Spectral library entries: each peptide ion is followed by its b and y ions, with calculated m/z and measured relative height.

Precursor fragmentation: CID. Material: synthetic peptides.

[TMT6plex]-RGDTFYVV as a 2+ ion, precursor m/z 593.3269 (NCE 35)
217.155 20 y2+
330.187 10 b4++
386.271 20 b1+
403.722 40 b5++
485.253 719 b6++
534.787 999 b7++
558.320 110 b3+
806.436 50 b5+
969.499 170 b6+
1068.568 30 b7+

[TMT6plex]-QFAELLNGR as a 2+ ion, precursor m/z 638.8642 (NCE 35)
230.137 360 y4++
232.140 100 y2+
346.183 70 y3+
358.229 619 b1+
386.719 10 y7++
459.267 120 y4+
460.253 80 y8++
505.297 340 b2+
572.352 779 y5+
576.334 310 b3+
701.394 190 y6+
705.377 999 b4+
772.431 260 y7+
818.461 440 b5+
919.500 370 y8+
931.545 240 b6+
1045.588 60 b7+
1102.609 130 b8+

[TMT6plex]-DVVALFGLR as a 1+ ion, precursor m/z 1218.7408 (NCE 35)
345.224 10 y3+
444.266 40 b2+
492.293 10 y4+
543.334 70 b3+
605.377 10 y5+
614.371 150 b4+
727.455 170 b5+
775.482 10 y7+
874.524 999 b6+
931.545 170 b7+
1044.629 150 b8+

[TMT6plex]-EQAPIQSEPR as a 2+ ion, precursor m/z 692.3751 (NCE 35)
272.172 589 y2+
359.213 170 b1+
401.214 10 y3+
487.271 250 b2+
488.246 70 y4+
558.308 380 b3+
616.305 40 y5+
655.361 40 b4+
729.389 20 y6+
768.445 140 b5+
826.442 380 y7+
896.504 170 b6+
897.479 250 y8+
983.536 100 b7+
1025.537 200 y9+
1112.578 999 b8+
1209.631 40 b9+

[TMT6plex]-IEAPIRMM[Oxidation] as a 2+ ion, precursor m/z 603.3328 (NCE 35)
343.254 285 b1+
455.290 999 b6++
472.297 714 b2+
520.810 571 b7++
543.334 428 b3+
663.332 143 y5+
734.369 428 y6+
753.471 285 b5+
863.411 428 y7+

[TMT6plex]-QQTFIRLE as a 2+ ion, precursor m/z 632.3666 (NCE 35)
261.145 50 y2+
358.229 160 b1+
417.246 80 y3+
453.756 10 y7++
486.287 110 b2+
502.298 999 b6++
530.330 60 y4+
558.840 260 b7++
587.335 210 b3+
677.398 90 y5+
734.403 400 b4+
778.446 90 y6+
847.488 260 b5+
906.504 150 y7+

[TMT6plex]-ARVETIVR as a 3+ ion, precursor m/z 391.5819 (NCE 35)
175.119 360 y1+
229.158 230 b2++
244.663 10 y4++
274.187 160 y2+
278.692 10 b3++
301.207 40 b1+
343.213 519 b4++
358.719 20 y6++
387.271 130 y3+
393.737 20 b5++
436.769 260 y7++
450.279 699 b6++
457.308 20 b2+
488.319 549 y4+
499.813 999 b7++
556.377 30 b3+
617.362 100 y5+
716.430 70 y6+
786.467 10 b5+
899.551 80 b6+

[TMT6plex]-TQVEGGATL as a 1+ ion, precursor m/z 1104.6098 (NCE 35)
331.218 85 b1+
459.276 626 b2+
558.345 610 b3+
687.387 999 b4+
744.409 305 b5+
774.399 135 y8+
801.430 593 b6+
872.468 796 b7+
973.515 356 b8+

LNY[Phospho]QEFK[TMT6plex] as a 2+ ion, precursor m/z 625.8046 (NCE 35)
228.134 70 b2+
376.276 779 y1+
471.164 330 b3+
512.241 60 y5++
523.344 999 y2+
569.263 270 y6++
599.223 300 b4+
652.387 579 y3+
728.265 340 b5+
780.445 410 y4+
875.333 200 b6+
1023.475 380 y5+

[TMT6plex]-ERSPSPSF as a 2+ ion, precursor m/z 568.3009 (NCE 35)
166.086 38 y1+
253.118 141 y2+
350.171 743 y3+
359.213 166 b1+
393.719 410 b5++
437.203 77 y4+
442.245 141 b6++
485.761 999 b7++
515.314 230 b2+
534.256 154 y5+
602.346 154 b3+
621.288 115 y6+
699.399 38 b4+
777.389 154 y7+
786.431 307 b5+
970.516 64 b7+

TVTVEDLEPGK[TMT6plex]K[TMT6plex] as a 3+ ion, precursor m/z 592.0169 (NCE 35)
201.123 138 b2+
302.171 69 b3+
367.270 34 y2++
376.276 379 y1+
395.781 34 y3++
401.239 69 b4+
508.829 689 y5++
530.282 207 b5+
565.371 379 y6++
622.884 758 y7++
645.309 103 b6+
687.406 792 y8++
699.888 207 b11++
736.940 276 y9++
758.393 103 b7+
787.464 999 y10++
887.608 482 y4+